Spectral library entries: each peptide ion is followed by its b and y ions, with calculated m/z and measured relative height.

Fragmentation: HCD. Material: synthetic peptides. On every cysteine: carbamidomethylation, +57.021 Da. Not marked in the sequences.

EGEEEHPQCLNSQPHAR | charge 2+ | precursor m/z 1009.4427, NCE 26
175.119[0.112] <y1>; 480.268[0.316] <y4>; 574.199[0.095] <b5>;
654.317[0.104] <y11^2+>; 695.358[0.099] <y6>; 711.258[0.552] <b6>;
722.847[0.285] <y12^2+>; 787.368[0.073] <y13^2+>; 809.401[0.078] <y7>;
851.889[0.139] <y14^2+>; 936.369[0.085] <b8>; 1210.575[0.084] <y10>;
1307.627[1.000] <y11>; 1538.618[0.149] <b13>

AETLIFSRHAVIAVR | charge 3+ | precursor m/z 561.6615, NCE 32
175.119[0.112] <y1>; 201.087[0.303] <b2>; 274.187[0.008] <y2>;
302.135[0.202] <b3>; 345.224[0.030] <y3>; 383.240[0.015] <y7^2+>;
415.219[0.055] <b4>; 458.309[0.086] <y4>; 461.291[0.043] <y8^2+>;
504.807[0.158] <y9^2+>; 528.285[0.058] <b9^2+>; 557.377[0.100] <y5>;
563.804[0.040] <b10^2+>; 578.341[0.806] <y10^2+>; 613.338[0.029] <b11^2+>;
628.414[0.062] <y6>; 634.883[1.000] <y11^2+>; 669.880[0.008] <b12^2+>;
675.371[0.005] <b6>; 691.425[0.462] <y12^2+>; 741.949[0.939] <y13^2+>;
765.473[0.047] <y7>; 806.470[0.103] <y14^2+>; 918.504[0.023] <b8>;
1055.563[0.006] <b9>

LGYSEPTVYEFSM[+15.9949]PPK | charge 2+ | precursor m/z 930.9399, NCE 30
147.113[0.018] <y1>; 171.113[0.075] <b2>; 244.166[0.085] <y2>;
334.176[0.174] <b3>; 341.218[0.726] <y3>; 421.208[0.100] <b4>;
488.254[0.084] <y4>; 550.251[0.180] <b5>; 557.268[0.007] <y9^2+>;
575.286[0.112] <y5>; 647.304[0.028] <b6>; 656.318[0.297] <y11^2+>;
722.354[0.158] <y6>; 847.420[0.040] <b8>; 851.397[0.180] <y7>;
1014.460[0.489] <y8>; 1113.529[0.098] <y9>; 1214.576[0.077] <y10>;
1311.629[1.000] <y11>; 1440.672[0.065] <y12>; 1527.704[0.076] <y13>

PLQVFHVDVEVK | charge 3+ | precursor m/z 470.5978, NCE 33
147.113[1.000] <y1>; 211.144[0.673] <b2>; 246.181[0.998] <y2>;
339.203[0.872] <b3>; 361.703[0.262] <b6^2+>; 375.224[0.157] <y3>;
413.227[0.361] <y7^2+>; 438.271[0.217] <b4>; 468.751[0.564] <b8^2+>;
474.292[0.241] <y4>; 486.761[0.212] <y8^2+>; 518.285[0.098] <b9^2+>;
536.295[0.217] <y9^2+>; 582.806[0.136] <b10^2+>; 585.340[0.179] <b5>;
589.319[0.415] <y5>; 600.325[0.158] <y10^2+>; 656.867[0.385] <y11^2+>;
688.388[0.554] <y6>; 722.398[0.148] <b6>; 825.446[0.416] <y7>;
936.494[0.142] <b8>; 972.515[0.378] <y8>; 1035.562[0.079] <b9>;
1071.583[0.147] <y9>; 1164.605[0.062] <b10>

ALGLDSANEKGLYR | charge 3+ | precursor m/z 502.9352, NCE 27
175.119[0.012] <y1>; 185.128[0.096] <b2>; 242.150[0.039] <b3>;
318.695[0.001] <y5^2+>; 338.182[0.008] <y2>; 355.234[0.003] <b4>;
383.216[0.001] <y6^2+>; 440.238[0.008] <y7^2+>; 451.266[0.003] <y3>;
470.261[0.001] <b5>; 475.756[0.014] <y8^2+>; 508.288[0.035] <y4>;
519.272[0.088] <y9^2+>; 576.786[0.196] <y10^2+>; 633.328[0.072] <y11^2+>;
636.383[0.022] <y5>; 661.839[1.000] <y12^2+>; 718.381[0.025] <y13^2+>;
765.425[0.011] <y6>; 879.468[0.021] <y7>; 950.505[0.009] <y8>;
1037.537[0.007] <y9>; 1152.564[0.010] <y10>

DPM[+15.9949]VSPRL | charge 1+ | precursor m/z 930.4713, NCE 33
213.087[0.003] <b2>; 360.122[0.034] <b3>; 385.256[0.085] <y3>;
459.191[0.026] <b4>; 472.288[0.039] <y4>; 546.223[0.030] <b5>;
571.356[0.043] <y5>; 718.392[0.006] <y6>; 799.377[0.015] <b7>;
815.444[1.000] <y7>

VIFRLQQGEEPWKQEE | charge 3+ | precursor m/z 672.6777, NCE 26
148.060[0.360] <y1>; 213.160[0.515] <b2>; 258.668[0.004] <b4^2+>;
277.103[0.055] <y2>; 360.172[0.008] <y5^2+>; 360.228[0.017] <b3>;
379.240[0.035] <b6^2+>; 405.162[0.082] <y3>; 408.698[1.000] <y6^2+>;
443.269[0.103] <b7^2+>; 471.780[0.107] <b8^2+>; 473.219[0.012] <y7^2+>;
516.329[0.096] <b4>; 533.257[0.258] <y4>; 536.301[0.180] <b9^2+>;
566.251[0.004] <y9^2+>; 600.822[0.094] <b10^2+>; 629.413[0.091] <b5>;
630.281[0.013] <y10^2+>; 649.349[0.019] <b11^2+>; 694.310[0.006] <y11^2+>;
719.336[0.106] <y5>; 742.388[0.014] <b12^2+>; 757.472[0.274] <b6>;
806.436[0.022] <b13^2+>; 816.389[0.827] <y6>; 828.902[0.118] <y13^2+>;
870.465[0.146] <b14^2+>; 902.437[0.668] <y14^2+>; 934.986[0.178] <b15^2+>;
942.552[0.082] <b8>; 945.431[0.100] <y7>; 958.979[0.104] <y15^2+>;
1071.595[0.186] <b9>; 1074.474[0.021] <y8>; 1131.495[0.068] <y9>;
1200.637[0.295] <b10>; 1259.554[0.012] <y10>; 1483.769[0.023] <b12>;
1611.864[0.010] <b13>